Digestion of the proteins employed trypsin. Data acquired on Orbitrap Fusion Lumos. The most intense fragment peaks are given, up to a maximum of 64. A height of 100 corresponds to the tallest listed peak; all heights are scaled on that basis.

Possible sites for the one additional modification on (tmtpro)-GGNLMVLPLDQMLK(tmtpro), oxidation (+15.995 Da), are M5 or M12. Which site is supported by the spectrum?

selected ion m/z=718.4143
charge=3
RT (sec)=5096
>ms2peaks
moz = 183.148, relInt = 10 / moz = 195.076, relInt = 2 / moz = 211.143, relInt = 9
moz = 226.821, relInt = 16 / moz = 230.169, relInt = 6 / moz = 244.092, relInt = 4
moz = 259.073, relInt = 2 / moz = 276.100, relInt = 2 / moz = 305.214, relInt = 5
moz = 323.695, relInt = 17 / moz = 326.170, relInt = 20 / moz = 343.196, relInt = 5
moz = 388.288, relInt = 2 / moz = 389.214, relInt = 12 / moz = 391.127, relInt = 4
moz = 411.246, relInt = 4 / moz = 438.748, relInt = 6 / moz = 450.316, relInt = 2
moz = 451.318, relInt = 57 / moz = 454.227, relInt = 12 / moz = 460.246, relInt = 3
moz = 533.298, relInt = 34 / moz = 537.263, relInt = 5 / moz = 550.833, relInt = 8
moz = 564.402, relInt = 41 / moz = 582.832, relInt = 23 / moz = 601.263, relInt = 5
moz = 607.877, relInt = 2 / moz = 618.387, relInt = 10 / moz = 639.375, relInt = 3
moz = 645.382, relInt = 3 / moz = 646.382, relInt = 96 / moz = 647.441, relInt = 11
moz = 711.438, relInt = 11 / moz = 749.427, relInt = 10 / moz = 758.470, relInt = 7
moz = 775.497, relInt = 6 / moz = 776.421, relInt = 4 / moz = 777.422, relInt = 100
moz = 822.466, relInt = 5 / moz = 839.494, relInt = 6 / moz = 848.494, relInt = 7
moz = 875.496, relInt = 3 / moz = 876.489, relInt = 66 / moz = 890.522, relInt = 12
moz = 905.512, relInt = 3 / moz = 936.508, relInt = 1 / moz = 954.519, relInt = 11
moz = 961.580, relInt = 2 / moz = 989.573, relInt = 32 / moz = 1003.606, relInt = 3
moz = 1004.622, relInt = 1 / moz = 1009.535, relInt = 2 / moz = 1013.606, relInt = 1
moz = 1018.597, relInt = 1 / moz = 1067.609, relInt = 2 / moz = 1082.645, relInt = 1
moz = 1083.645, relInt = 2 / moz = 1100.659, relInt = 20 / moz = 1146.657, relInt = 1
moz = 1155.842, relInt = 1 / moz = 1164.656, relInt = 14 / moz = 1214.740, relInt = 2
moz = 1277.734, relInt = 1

A modification at M12 accounts for b5 at 777.422, b6 at 876.489 and b7 at 989.573, whereas one at M5 does not. The modification lies on M12, hence (tmtpro)-GGNLMVLPLDQM(ox)LK(tmtpro).

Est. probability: 0.99
Interpreted peaks:
ion	m/z
y1 +K(tmtpro)	451.32
y2 +L	564.40
y3 +M(ox)	711.44
y4 +Q	839.49
y5 +D	954.52
y6 +L	1067.61
y7 +P	1164.66
y7^2+	582.83
y8 +L	1277.73
y8^2+	639.38
b3 +(tmtpro)-GGN	533.30
b4 +L	646.38
b5 +M	777.42
b6 +V	876.49
b7 +L	989.57
y3-64	647.44
y4-64	775.50
y4-17	822.47
y5-64	890.52
y5-18	936.51
y6-64	1003.61
y7-64	1100.66
y7-64^2+	550.83
a4	618.39
a5	749.43
a6	848.49
a7	961.58
LP-28 internal	183.15
LP internal	211.14
DQ internal	244.09
QM(ox) internal	276.10
PLD internal	326.17
DQM(ox) internal	391.13
PLDQ internal	454.23
PLDQM(ox) internal	601.26
whole tag	305.21